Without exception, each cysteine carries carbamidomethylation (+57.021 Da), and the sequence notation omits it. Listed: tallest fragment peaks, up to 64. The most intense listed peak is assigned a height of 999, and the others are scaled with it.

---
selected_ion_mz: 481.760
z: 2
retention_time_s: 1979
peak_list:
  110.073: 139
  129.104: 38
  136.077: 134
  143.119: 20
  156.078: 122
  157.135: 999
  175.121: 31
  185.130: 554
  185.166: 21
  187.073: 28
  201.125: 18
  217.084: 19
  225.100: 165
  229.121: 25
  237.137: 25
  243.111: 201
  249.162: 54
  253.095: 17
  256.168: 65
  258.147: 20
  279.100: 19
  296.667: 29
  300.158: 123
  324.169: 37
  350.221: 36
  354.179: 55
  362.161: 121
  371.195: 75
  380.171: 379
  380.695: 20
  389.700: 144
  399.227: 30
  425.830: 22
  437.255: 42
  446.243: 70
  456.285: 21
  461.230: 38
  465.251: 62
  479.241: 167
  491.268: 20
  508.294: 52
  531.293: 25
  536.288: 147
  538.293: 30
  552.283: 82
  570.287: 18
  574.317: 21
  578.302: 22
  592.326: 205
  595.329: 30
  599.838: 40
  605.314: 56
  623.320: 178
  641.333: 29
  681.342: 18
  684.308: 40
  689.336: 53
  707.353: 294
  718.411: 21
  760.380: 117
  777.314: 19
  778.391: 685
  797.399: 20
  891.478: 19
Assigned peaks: 156.078 y1 +H | 243.111 y2 +S | 380.171 y3 +H | 479.241 y4 +V | 592.326 y5 +L | 296.667 y5(2+) | 707.353 y6 +D | 354.179 y6(2+) | 778.391 y7 +A | 389.700 y7(2+) | 891.478 y8 +L | 446.243 y8(2+) | 185.130 b2 +AL | 256.168 b3 +A | 371.195 b4 +D | 225.100 y2-H2O | 362.161 y3-H2O | 461.230 y4-H2O | 574.317 y5-H2O | 689.336 y6-H2O | 760.380 y7-H2O | 380.695 y7-H2O(2+) | 157.135 a2 | 187.073 internal AD | 201.125 internal DL-CO | 229.121 internal DL | 237.137 internal VH | 300.158 internal LAD | 324.169 internal VHS | 350.221 internal LVH | 399.227 internal ADLV | 437.255 internal LVHS | 465.251 internal DLVH | 110.073 Imm-H
Candidate peptides:
1. ALADLVHSH (99%)
Molecular formula: C42H67N13O13; Monoisotopic mass: 961.4981 Da; Matched intensity: 80%; Backbone bonds with an ion: 8 of 8; From protein: Ferrochelatase, mitochondrial (FECH, P22830); Stretches of unproven order: none

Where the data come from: Sample: Homo sapiens. The fragmentation method was HCD.